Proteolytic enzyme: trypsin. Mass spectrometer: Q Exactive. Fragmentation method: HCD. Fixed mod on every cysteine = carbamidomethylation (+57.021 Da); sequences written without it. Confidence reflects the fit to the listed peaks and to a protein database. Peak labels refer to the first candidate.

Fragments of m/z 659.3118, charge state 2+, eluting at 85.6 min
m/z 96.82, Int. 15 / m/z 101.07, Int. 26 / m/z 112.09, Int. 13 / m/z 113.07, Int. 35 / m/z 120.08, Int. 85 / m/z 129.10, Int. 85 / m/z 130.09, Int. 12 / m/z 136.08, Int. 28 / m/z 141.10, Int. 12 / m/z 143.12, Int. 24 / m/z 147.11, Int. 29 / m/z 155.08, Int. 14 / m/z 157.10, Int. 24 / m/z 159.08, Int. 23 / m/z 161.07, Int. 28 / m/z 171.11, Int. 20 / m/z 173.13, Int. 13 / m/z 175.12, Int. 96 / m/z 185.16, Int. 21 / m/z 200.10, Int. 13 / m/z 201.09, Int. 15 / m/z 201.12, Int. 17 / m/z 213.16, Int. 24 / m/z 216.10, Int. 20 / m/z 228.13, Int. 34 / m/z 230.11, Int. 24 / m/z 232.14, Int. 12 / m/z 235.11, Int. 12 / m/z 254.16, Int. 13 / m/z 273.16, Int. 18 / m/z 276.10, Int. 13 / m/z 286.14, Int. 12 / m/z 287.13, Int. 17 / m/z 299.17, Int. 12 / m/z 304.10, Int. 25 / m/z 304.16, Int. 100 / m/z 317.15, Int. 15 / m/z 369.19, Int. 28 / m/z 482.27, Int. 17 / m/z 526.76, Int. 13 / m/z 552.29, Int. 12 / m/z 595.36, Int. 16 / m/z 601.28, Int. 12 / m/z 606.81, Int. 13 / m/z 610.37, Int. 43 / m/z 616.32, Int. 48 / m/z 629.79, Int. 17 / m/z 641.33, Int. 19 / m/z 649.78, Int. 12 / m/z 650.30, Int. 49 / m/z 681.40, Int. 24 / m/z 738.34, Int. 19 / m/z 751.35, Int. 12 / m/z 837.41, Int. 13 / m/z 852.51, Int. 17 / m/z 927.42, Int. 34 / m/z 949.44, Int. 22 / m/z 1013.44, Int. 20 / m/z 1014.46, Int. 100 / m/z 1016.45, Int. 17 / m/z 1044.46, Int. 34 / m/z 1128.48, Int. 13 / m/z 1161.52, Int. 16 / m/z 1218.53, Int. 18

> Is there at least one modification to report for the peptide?
No modification to report.

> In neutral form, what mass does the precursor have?
1316.609 Da, where the mass equals 2 times (m/z − 1.00728).

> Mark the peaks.
112.09 immonium R-NH3
175.12 y1
254.16 b2
286.14 internal DLG
287.13 y2-NH3
304.16 y2
369.19 b3
482.27 b4
650.30 p-H2O^2
949.44 y8
1014.46 b9
1161.52 y10

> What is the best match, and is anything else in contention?
#1 RPDLGSLCDER | 0.95

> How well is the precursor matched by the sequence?
Theory gives m/z 659.3144; the error is then -4.0 ppm.